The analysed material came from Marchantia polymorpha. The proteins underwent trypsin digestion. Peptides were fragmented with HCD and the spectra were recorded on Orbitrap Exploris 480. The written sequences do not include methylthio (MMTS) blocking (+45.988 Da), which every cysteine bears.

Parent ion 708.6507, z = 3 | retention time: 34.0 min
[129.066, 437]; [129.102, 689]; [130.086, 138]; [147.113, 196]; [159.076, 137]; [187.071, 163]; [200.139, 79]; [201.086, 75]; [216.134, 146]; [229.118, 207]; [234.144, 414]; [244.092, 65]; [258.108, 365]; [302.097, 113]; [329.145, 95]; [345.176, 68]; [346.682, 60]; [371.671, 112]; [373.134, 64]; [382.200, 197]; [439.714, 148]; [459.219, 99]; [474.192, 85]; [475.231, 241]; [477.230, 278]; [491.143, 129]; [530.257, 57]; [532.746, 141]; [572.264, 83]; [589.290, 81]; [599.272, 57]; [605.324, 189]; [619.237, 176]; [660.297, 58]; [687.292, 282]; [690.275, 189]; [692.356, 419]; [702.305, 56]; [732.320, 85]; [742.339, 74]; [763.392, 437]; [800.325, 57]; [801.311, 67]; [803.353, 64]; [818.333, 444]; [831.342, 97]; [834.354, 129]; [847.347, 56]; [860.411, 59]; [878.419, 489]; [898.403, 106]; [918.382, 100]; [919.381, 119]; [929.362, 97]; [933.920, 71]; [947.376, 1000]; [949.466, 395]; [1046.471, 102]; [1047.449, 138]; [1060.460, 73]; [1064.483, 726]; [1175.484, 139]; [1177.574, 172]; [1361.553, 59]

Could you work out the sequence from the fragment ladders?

Precursor record: m/z 708.6507 | charge 3+ | neutral mass 2122.930 Da.

The y series goes from the C-terminus, and its starting value is water plus a proton (19.018):
y1 147.113: +128.095 = K
y2 234.144: +87.031 = S
y4 477.230: +243.086 = a gap consistent with D + Q, or E + N, or G + W
y5 605.324: +128.094 = K
y6 692.356: +87.032 = S
y7 763.392: +71.036 = A
y8 878.419: +115.027 = D
y9 949.466: +71.047 = A
y10 1064.483: +115.017 = D
y11 1177.574: +113.091 = L/I
Delta mass, final y ion to intact peptide (MH+): 946.36 = an unassigned stretch

b ladder as read from the N-terminus, with a proton (1.007) as the base:
b? 129.066: +128.059 = a gap consistent with Q, or A + G
b? 258.108: +129.042 = E
b? 329.145: +71.037 = A
b? 572.264: +243.119 = a gap consistent with D + K, or G + W, or R + S
b? 687.292: +115.028 = D
b? 818.333: +131.041 = M
b? 947.376: +129.043 = E
b? 1060.460: +113.084 = L/I
b? 1175.484: +115.024 = D
b? 1361.553: +186.069 = a gap consistent with W, or A + D, or E + G

Partial sequence: [gap 128.059]EA[gap 243.119]DMELDADASK[gap 243.086]SK. Mass does not tell L from I, so L stands for either.

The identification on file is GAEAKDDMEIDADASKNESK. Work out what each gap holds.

Gap 128.059 -> GA (128.059)
Gap 243.119 -> KD (243.122)
Gap 243.086 -> NE (243.086)
Whole peptide: calculated 2122.932 Da, measured 2122.930.

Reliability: secure
Peaks accounted for:
129.066	b2
129.102	y1-18
130.086	y1-17
147.113	y1
159.076	internal-AS
187.071	internal-DA
200.139	internal-AK
201.086	internal-AE
216.134	y2-18
229.118	internal-ID
234.144	y2
244.092	internal-NE
258.108	b3
302.097	internal-DAD
329.145	b4
345.176	y3-18
346.682	y6^2
373.134	internal-DADA
382.200	y7^2
439.714	y8^2
459.219	y4-18
474.192	b9^2
475.231	y9^2
477.230	y4
491.143	internal-DDME
532.746	y10^2
572.264	b6
589.290	y11^2
605.324	y5
687.292	b7
692.356	y6
763.392	y7
800.325	b8-18
801.311	b8-17
818.333	b8
834.354	y15^2
860.411	y8-18
878.419	y8
898.403	y16^2
919.381	a9
929.362	b9-18
933.920	y17^2
947.376	b9
949.466	y9
1046.471	y10-18
1047.449	y10-17
1060.460	b10
1064.483	y10
1175.484	b11
1177.574	y11
1361.553	b13